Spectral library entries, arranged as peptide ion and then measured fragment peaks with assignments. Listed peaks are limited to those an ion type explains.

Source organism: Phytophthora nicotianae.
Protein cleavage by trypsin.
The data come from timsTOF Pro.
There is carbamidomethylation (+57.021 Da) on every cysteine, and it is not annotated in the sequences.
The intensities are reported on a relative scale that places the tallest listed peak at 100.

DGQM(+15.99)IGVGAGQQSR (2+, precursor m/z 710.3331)
- 301.117/7 "b3"
- 448.152/10 "b4"
- 497.241/11 "b5-CH4SO"
- 543.231/7 "b5-H2O"
- 561.240/32 "b5"
- 575.290/22 "y5"
- 618.261/13 "b6"
- 646.321/19 "y6"
- 701.819/9 "precursor-NH3++"
- 703.352/83 "y7"
- 717.326/16 "b7"
- 774.352/4 "b8"
- 802.409/20 "y8"
- 828.356/4 "b9-NH3"
- 845.402/8 "b9"
- 859.441/100 "y9"
- 972.530/22 "y10"
- 1119.566/31 "y11"
- 1304.643/10 "y13"
P(correct): 99%

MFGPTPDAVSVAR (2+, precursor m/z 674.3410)
- 251.123/4 "a2"
- 256.128/2 "int(GPT)"
- 279.116/3 "b2"
- 336.132/1 "b3"
- 407.727/8 "y8++"
- 432.258/3 "y4"
- 449.243/4 "y9-H2O++"
- 458.252/2 "y9++"
- 531.327/2 "y5"
- 602.351/11 "y6"
- 814.447/69 "y8"
- 915.491/8 "y9"
- 1012.540/24 "y10"
- 1051.568/8 "y11-H2O"
- 1069.565/74 "y11"
- 1198.626/6 "y12-H2O"
- 1216.634/12 "y12"
- 1347.676/100 "precursor"
P(correct): 99%

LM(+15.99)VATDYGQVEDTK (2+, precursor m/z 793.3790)
- 248.160/2 "y2"
- 261.128/3 "b2"
- 431.232/4 "b4"
- 532.280/2 "b5"
- 591.301/2 "y5"
- 647.312/4 "b6"
- 719.356/3 "y6"
- 776.381/4 "y7"
- 810.376/2 "b7"
- 939.450/7 "y8"
- 1054.467/6 "y9"
- 1094.517/2 "b10"
- 1155.515/10 "y10"
- 1226.549/10 "y11"
- 1325.626/8 "y12"
- 1472.660/4 "y13"
- 1585.741/100 "precursor"
P(correct): 99%

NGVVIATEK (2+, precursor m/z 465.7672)
- 253.132/2 "b3-H2O"
- 284.199/2 "int(VIA)"
- 377.209/6 "y3"
- 430.227/3 "y4-H2O"
- 448.242/28 "y4"
- 483.299/1 "b5"
- 561.327/41 "y5"
- 660.397/100 "y6"
- 759.465/16 "y7"
- 816.483/19 "y8"
P(correct): 99%